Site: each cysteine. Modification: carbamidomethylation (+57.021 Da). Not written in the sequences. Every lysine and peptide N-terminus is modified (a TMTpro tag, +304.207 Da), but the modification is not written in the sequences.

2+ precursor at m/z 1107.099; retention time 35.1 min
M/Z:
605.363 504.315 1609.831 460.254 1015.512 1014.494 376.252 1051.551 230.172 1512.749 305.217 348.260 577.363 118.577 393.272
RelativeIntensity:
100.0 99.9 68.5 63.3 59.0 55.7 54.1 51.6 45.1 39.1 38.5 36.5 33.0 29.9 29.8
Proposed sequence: AQTPPISSLPASPSDEVGR (prob. 0.90)
PTMs: only the fixed ones | Elemental formula: C89[13C]7H158N24[15N]2O33 | Theoretical neutral mass: 2212.1660 Da | Backbone bonds with an ion: 5 of 18 | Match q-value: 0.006 | From protein: HECT-type E3 ubiquitin transferase (Herc1, E9PZP8) | Precursor neutral mass: 2212.183 Da
Labelled peaks: {"460.254": "y4", "1014.494": "y10", "376.252": "b1", "504.315": "b2", "605.363": "b3", "348.260": "a1", "577.363": "a3", "305.217": "cleaved tag"}

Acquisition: The biological material was derived from Mus musculus. The sample: material: medial prefrontal cortex. Digestion protease: trypsin. The instrument used was Orbitrap Fusion Lumos.